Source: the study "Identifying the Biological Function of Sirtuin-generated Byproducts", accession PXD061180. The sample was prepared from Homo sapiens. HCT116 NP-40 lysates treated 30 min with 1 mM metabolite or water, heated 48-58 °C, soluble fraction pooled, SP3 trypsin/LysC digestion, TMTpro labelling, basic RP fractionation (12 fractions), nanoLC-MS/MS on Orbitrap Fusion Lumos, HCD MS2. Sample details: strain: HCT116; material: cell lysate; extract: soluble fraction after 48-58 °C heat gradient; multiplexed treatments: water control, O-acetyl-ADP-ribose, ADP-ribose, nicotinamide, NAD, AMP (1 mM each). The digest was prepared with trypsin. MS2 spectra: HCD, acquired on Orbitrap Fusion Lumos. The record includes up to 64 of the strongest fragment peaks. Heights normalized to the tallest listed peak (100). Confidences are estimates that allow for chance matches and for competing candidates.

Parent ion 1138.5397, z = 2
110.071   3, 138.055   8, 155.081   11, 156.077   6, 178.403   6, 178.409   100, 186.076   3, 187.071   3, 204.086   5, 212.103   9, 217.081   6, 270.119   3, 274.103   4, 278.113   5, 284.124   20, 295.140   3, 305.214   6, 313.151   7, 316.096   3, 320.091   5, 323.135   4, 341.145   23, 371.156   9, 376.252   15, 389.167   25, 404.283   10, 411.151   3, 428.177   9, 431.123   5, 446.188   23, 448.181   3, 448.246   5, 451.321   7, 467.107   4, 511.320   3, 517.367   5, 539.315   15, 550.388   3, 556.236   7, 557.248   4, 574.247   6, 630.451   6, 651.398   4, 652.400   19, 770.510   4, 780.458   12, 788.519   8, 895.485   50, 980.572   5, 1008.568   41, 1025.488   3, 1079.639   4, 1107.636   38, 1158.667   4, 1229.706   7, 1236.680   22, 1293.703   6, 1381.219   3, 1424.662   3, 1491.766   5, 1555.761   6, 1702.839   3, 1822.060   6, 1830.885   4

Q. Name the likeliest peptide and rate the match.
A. (tmtpro)-AYLQDLVEGM(ox)DFQGPGES
Reliability: 99%

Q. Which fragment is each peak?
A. y4 at 389.17; y5 at 446.19; y6 at 574.25; b1 at 376.25; b2 at 539.32; b3 at 652.40; b4 at 780.46; b5 at 895.49; b6 at 1008.57; b7 at 1107.64; b8 at 1236.68; b9 at 1293.70; b11 at 1555.76; b12 at 1702.84; b13 at 1830.89; y2-H2O at 217.08; y3-H2O at 274.10; y4-H2O at 371.16; y5-H2O at 428.18; y6-H2O at 556.24; b11-CH4SO at 1491.77; a2 at 511.32; a6 at 980.57; a7 at 1079.64; int GP at 155.08; int EG at 187.07; int GPG at 212.10; int PGE at 284.12; int GM(ox)D at 320.09; int GPGE at 341.15; int DFQG at 448.18; tag ion at 305.21

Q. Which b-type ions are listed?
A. b1, b2, b3, b4, b5, b6, b7, b8, b9, b11, b12 and b13.

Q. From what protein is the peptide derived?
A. Interferon regulatory factor 3 (IRF3, Q14653), residues 410 to 427.

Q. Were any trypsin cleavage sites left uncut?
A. The peptide contains none.

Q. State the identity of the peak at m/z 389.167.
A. Peak at m/z 389.167, assigned y4: the last 4 residues (PGES), charge 1+.